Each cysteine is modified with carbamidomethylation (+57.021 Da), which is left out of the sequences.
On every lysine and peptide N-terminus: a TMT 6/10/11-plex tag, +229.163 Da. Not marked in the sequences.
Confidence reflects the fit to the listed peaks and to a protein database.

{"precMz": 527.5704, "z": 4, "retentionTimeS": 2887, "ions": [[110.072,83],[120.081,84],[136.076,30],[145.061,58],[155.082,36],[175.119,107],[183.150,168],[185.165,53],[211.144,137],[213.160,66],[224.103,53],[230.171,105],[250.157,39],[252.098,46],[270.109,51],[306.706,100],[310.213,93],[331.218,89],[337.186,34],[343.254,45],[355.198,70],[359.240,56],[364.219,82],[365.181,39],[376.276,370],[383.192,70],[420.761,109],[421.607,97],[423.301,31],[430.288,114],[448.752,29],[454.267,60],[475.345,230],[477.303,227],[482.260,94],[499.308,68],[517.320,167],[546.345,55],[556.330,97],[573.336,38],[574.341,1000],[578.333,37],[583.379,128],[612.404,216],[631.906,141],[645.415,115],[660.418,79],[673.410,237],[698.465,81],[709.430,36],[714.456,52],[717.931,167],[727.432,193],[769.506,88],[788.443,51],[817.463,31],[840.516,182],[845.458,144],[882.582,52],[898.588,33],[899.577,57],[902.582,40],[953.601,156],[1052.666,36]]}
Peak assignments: 110.072 imm(H); 145.061 SG internal; 155.082 GP internal; 183.150 PL-CO internal; 185.165 LV-CO internal; 211.144 PL internal; 213.160 LV internal; 230.171 intact tag; 270.109 N[+0.9840]GP internal; 306.706 y3++; 310.213 PLV internal; 331.218 b1; 364.219 y4++; 376.276 y1; 383.192 N[+0.9840]GPL internal; 420.761 y5++; 421.607 y9+++; 423.301 PLVI internal; 430.288 b2; 475.345 y2; 477.303 y6++; 499.308 b3-H2O; 517.320 b3; 546.345 a4; 556.330 b4-H2O; 574.341 b4; 583.379 y8++; 612.404 y3; 631.906 y9++; 645.415 a5; 660.418 y10++; 673.410 b5; 717.931 y11++; 727.432 y4; 788.443 b6; 817.463 a7; 840.516 y5; 845.458 b7; 953.601 y6; 1052.666 y7
Possible identities:
* TVSGVN[+0.9840]GPLVILDHVK: secure, 99%
Theoretical neutral mass: 2106.2454 Da; Precursor error: +3.3 ppm; Backbone bonds with an ion: 15 of 15; From protein: V-type proton ATPase subunit B, brain isoform (Atp6v1b2, P62815); Position in protein: 49-64; Taxon: Rattus norvegicus; Observed mass: 2106.252 Da; Residues the ladder does not order: none

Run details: The analysed material came from Rattus norvegicus. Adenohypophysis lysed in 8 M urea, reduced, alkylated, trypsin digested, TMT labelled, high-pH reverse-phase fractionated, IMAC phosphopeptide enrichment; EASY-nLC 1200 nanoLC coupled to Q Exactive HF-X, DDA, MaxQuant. Conditions of this sample: material: adenohypophysis; multiplexed conditions: negative control and GnRH (gonadorelin) treated. Protease for the digest: trypsin. The spectra were recorded with HCD fragmentation.